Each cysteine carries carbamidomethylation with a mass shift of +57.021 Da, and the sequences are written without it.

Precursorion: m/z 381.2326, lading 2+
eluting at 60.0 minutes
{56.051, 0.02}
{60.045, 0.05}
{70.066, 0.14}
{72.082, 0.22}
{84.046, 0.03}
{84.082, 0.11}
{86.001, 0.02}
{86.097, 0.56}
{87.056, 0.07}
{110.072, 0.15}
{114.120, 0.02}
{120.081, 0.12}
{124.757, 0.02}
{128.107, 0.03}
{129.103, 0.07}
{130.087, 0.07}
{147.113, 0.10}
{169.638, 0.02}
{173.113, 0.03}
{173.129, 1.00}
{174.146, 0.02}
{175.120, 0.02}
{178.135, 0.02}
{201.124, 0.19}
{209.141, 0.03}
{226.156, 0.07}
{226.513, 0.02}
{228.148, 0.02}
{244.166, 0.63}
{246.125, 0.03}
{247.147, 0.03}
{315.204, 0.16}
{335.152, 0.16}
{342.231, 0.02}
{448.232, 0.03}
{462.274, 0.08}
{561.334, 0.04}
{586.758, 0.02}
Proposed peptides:
- SLVFAPK	very high
PTMs: none | Molecular formula: C37H60N8O9 | Calculated monoisotopic mass: 760.4483 Da | Precursor mass error: +3.0 ppm | Intensity explained: 81% | Bonds covered: 5 of 6 | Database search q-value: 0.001 | Taxon: Helicobacter pylori
Annotation:
147.113  y1
244.166  y2
315.204  y3
462.274  y4
201.124  b2
129.103  y1-H2O
130.087  y1-NH3
226.156  y2-H2O
60.045  a1
173.129  a2
247.147  VF internal
70.066  imm. P
72.082  imm. V
84.082  imm. K-NH3
86.097  imm. L/I
120.081  imm. F

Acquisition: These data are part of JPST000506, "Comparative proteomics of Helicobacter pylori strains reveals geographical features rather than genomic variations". Digested with trypsin.